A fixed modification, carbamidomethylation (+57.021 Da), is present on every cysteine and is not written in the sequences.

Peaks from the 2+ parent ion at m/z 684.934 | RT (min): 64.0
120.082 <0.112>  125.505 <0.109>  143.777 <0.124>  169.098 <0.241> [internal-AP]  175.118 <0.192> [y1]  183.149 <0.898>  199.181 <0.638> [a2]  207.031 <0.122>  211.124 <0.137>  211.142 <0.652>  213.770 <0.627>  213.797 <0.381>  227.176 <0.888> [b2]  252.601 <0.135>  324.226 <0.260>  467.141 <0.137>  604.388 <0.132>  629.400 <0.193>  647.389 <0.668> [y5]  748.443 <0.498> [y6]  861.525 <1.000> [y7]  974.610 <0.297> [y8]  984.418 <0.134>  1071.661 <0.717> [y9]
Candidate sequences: {"LLAPILTPVIYR": "99%"}
Modifications: none
Formula: C67H113N15O15
Monoisotopic mass: 1367.8541 Da
Bond coverage: 7 of 11
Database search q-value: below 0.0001
Stretches of unproven order: P8-Y11

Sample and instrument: Sampled organism(s): Mycobacterium tuberculosis. Sample details: material: cells; medium: Middlebrook 7H9 with OADC; extract: whole-cell lysate, in-gel trypsin digest. Protease for the digest: trypsin. Data acquired on Q Exactive.